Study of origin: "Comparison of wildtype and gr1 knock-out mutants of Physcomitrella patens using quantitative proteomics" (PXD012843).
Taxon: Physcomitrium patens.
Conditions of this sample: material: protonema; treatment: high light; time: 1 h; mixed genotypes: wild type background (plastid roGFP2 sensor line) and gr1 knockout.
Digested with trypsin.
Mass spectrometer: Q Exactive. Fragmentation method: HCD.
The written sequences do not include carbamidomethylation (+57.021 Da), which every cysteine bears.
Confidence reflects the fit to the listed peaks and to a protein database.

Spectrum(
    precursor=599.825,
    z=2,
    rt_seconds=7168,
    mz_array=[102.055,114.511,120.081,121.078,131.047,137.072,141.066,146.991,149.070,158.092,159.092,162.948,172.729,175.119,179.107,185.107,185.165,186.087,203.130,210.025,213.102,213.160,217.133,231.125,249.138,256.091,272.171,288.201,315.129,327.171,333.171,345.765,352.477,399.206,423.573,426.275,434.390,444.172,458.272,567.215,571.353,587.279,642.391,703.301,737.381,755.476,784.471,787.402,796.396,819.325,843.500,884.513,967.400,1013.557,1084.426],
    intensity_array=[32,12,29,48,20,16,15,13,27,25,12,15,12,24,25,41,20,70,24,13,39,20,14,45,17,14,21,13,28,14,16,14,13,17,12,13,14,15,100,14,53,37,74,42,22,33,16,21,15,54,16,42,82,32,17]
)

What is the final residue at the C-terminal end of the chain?
Arginine, symbol R.

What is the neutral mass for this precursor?
1197.635 Da, found by subtracting 1.00728 from the m/z and multiplying the difference by 2.

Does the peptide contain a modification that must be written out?
No modifications to list.

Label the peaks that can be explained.
175.119 -> y1; 458.272 -> y4; 571.353 -> y5; 642.391 -> y6; 755.476 -> y7; 884.513 -> y8; 1013.557 -> y9; 186.087 -> b2; 315.129 -> b3; 444.172 -> b4; 158.092 -> a2; 102.055 -> imm. E

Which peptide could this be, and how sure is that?
NAEELAIPSVR
Probability correct: 0.99

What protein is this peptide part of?
Uncharacterized protein (LOC112292495, A9SQI4), residues 137 to 147.

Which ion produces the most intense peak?
The ion observed at m/z 458.272 is y4. It represents the last 4 residues (PSVR), charge 1+.

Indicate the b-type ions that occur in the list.
b2, b3 and b4.